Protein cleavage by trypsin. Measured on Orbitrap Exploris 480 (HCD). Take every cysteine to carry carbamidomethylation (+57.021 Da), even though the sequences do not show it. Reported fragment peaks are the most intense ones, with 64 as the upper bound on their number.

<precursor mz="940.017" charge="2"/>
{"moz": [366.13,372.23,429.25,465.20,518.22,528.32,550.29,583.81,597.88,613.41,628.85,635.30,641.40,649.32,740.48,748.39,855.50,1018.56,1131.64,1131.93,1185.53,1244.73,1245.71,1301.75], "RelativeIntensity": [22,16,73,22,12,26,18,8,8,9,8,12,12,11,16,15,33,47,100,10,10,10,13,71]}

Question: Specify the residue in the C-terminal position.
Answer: K (lysine).

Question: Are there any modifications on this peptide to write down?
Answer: No, none.

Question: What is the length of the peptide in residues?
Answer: The peptide has 17 residues.

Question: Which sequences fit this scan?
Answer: VSYDLGILYDVLVGPQK
Confidence in the match: secure

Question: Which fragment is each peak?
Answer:
- y3, 372.23
- y4, 429.25
- y5, 528.32
- y6, 641.40
- y7, 740.48
- y8, 855.50
- y9, 1018.56
- y10, 1131.64
- y11, 1244.73
- y12, 1301.75
- b4, 465.20
- b6, 635.30
- b7, 748.39
- int SYD, 366.13

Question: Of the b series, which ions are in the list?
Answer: b4, b6 and b7.

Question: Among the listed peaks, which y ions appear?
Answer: y3, y4, y5, y6, y7, y8, y9, y10, y11 and y12.

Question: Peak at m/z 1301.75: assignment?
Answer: At m/z 1301.75 the ion is y12, which denotes the last 12 residues (GILYDVLVGPQK), charge 1+.

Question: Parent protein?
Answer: Uncharacterized protein (HNV28_10790, A0A7Y4MQF2), residues 369 to 385.